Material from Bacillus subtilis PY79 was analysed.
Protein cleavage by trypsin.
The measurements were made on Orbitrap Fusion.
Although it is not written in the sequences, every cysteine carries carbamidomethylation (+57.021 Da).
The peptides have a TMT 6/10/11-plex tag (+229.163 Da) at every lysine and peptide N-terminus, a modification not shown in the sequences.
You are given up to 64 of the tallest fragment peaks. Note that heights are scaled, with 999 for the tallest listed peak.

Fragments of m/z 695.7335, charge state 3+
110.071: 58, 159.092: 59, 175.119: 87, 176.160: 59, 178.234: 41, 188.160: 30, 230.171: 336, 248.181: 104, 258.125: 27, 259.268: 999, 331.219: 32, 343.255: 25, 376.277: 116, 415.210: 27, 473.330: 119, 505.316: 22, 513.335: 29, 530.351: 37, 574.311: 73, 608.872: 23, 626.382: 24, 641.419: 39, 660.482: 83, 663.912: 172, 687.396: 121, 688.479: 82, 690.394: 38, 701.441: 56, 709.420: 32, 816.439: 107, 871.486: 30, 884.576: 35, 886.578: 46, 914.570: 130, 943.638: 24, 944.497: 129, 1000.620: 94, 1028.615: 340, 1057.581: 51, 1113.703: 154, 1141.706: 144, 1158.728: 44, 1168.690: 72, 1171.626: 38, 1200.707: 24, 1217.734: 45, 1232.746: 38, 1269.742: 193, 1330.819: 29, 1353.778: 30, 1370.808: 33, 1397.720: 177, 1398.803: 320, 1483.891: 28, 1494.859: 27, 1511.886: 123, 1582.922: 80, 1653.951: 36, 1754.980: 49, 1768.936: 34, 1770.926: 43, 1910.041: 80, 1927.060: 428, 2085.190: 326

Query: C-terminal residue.
R = arginine.

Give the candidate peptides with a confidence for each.
TKPENIQEIAAWAR
ID confidence: 99%

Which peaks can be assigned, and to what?
159.092 -> Imm-W; 175.119 -> y1; 230.171 -> cleaved tag; 331.219 -> b1; 415.210 -> y3-NH3; 574.311 -> y5; 626.382 -> b7-H2O++; 660.482 -> a2; 687.396 -> y6; 688.479 -> b2; 816.439 -> y7; 886.578 -> a4; 914.570 -> b4; 944.497 -> y8; 1000.620 -> a5; 1028.615 -> b5; 1057.581 -> y9; 1113.703 -> a6; 1141.706 -> b6; 1171.626 -> y10; 1370.808 -> a8; 1397.720 -> y12; 1398.803 -> b8; 1483.891 -> a9; 1494.859 -> b9-NH3; 1511.886 -> b9; 1582.922 -> b10; 1653.951 -> b11; 1754.980 -> y13; 2085.190 -> precursor

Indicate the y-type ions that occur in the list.
y1, y5, y6, y7, y8, y9, y10, y12 and y13.

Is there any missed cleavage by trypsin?
There are none.

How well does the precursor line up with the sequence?
Calc. m/z 695.7334, error +0.1 ppm.

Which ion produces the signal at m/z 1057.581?
The ion at m/z 1057.581 is y9, corresponding to the last 9 residues (IQEIAAWAR), charge 1+.